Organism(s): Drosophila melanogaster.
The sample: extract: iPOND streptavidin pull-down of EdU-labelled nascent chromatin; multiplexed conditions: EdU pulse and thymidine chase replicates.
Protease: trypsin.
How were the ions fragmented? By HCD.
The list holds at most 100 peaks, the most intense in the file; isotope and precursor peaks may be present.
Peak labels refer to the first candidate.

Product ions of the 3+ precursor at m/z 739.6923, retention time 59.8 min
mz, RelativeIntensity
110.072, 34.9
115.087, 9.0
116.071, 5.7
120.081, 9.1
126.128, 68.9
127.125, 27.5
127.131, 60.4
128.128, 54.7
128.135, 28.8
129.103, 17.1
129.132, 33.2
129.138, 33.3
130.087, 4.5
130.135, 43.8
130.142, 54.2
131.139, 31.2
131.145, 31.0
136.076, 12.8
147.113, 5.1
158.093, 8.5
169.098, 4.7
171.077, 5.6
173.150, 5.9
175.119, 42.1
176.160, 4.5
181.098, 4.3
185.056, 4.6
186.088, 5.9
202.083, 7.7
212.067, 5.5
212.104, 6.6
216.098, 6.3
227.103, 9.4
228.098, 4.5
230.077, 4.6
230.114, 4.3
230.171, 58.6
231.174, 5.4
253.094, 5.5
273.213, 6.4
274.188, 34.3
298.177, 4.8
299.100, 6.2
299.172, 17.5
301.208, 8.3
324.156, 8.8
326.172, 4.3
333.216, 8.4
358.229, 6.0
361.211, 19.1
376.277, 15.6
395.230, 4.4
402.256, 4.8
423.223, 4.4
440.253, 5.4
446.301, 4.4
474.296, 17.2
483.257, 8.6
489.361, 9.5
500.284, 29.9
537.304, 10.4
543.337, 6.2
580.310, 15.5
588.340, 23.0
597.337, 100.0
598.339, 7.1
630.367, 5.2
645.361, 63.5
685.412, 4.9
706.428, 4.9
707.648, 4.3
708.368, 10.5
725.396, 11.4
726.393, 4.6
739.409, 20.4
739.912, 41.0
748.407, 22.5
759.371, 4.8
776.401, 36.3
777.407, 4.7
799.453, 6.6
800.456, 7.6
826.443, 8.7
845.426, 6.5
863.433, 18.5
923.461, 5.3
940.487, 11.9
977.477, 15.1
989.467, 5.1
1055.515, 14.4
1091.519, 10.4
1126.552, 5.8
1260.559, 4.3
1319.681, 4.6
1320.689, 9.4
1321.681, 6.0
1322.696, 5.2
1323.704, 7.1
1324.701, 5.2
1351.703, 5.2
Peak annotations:
* 175.12 = y1 +R
* 274.19 = y2 +V
* 500.28 = y4 +PE
* 597.34 = y5 +P
* 299.17 = y5^2
* 725.40 = y6 +Q
* 826.44 = y7 +T
* 940.49 = y8 +N
* 1055.52 = y9 +D
* 1126.55 = y10 +A
* 361.21 = b1 +[TMT6plex]-M
* 474.30 = b2 +L
* 588.34 = b3 +N
* 645.36 = b4 +G
* 776.40 = b5 +M
* 863.43 = b6 +S
* 977.48 = b7 +N
* 1091.52 = b8 +N
* 158.09 = y1-NH3
* 483.26 = y4-NH3
* 580.31 = y5-NH3
* 708.37 = y6-NH3
* 923.46 = y8-NH3
* 759.37 = b5-NH3
* 845.43 = b6-H2O
* 1260.56 = b10-NH3
* 333.22 = a1
* 446.30 = a2
* 748.41 = a5
* 186.09 = internal NA
* 202.08 = internal SN
* 212.10 = internal TQ-H2O
* 216.10 = internal NT
* 227.10 = internal PE
* 230.08 = internal DN
* 230.11 = internal TQ
* 324.16 = internal PPE
* 326.17 = internal PEV
* 423.22 = internal PPEV
* 230.17 = whole tag
* 126.13 = reporter
* 127.13 = reporter
* 127.13 = reporter
* 128.13 = reporter
* 128.14 = reporter
* 129.13 = reporter
* 129.14 = reporter
* 130.14 = reporter
* 130.14 = reporter
* 131.14 = reporter
* 131.15 = reporter
* 231.17 = whole tag isotope
* 598.34 = y5 isotope
* 726.39 = y6 isotope
* 777.41 = b5 isotope
Proposed peptides: {"[TMT6plex]-MLNGMSNNADNTQPPEVR": 0.99}
Modified residues: a TMT 6/10/11-plex tag on the N-terminus; Elemental formula: C87[13C]4H150N27[15N]O32S2; Matched intensity: 76%; Backbone bonds with an ion: 16 of 17; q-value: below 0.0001; Source protein: Ubiquilin-like protein (Ubqn, Q9VWD9); Location: 484-501; Precursor neutral mass: 2216.055 Da